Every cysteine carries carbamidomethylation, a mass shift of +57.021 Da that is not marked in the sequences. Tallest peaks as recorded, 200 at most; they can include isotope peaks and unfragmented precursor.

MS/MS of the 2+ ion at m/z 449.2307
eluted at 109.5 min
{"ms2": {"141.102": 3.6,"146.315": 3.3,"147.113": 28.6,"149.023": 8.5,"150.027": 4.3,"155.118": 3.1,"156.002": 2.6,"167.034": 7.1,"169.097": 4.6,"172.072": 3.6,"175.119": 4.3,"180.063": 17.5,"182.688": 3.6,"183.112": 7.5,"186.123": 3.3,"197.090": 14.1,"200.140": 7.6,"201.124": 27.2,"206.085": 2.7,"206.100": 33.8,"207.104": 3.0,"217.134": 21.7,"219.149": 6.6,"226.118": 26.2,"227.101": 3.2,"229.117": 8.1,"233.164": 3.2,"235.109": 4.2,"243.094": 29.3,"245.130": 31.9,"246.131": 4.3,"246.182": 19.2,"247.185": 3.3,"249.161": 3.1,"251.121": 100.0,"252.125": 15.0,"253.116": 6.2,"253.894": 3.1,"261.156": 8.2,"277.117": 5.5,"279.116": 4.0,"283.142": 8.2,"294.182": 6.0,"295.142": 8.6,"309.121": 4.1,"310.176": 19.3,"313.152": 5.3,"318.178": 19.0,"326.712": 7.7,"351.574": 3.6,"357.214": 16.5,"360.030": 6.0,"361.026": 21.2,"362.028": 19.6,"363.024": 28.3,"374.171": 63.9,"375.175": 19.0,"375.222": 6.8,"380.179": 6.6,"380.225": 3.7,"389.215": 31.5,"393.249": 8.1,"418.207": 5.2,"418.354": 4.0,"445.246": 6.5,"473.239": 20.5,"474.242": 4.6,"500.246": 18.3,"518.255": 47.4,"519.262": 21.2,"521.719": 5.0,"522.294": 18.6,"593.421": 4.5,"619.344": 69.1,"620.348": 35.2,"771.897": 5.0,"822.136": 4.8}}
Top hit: MFPFEVK
Estimated probability: 90%
PTMs: none | Error: +0.3 ppm | Bond coverage: 5 of 6 | Protein match: Protein-glutamate methylesterase/protein-glutamine glutaminase (cheB, P62635) | Position in protein: 213-219 | Species: Bdellovibrio bacteriovorus | Measured neutral mass: 896.447 Da | Residues whose order the peaks leave open: M1-F2
Peak identities:
| m/z | ion |
|---|---|
| 147.113 | y1 |
| 246.182 | y2 |
| 375.222 | y3 |
| 522.294 | y4 |
| 619.344 | y5 |
| 310.176 | y5 2+ |
| 279.116 | b2 |
| 357.214 | y3-H2O |
| 251.121 | a2 |
| 374.171 | internal-PFE |
| 473.239 | internal-PFEV |
| 247.185 | y2 iso1 |
| 252.125 | a2 iso1 |
| 375.175 | internal-PFE iso1 |
| 474.242 | internal-PFEV iso1 |
| 620.348 | y5 iso1 |

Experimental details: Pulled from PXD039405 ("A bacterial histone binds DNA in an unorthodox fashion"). Recorded for this sample: organism: Bdellovibrio bacteriovorus; material: cells; extract: whole cell extract; method: Q Exactive, HCD, 120 min gradient. The proteins underwent trypsin digestion. Note that fragmentation was by HCD.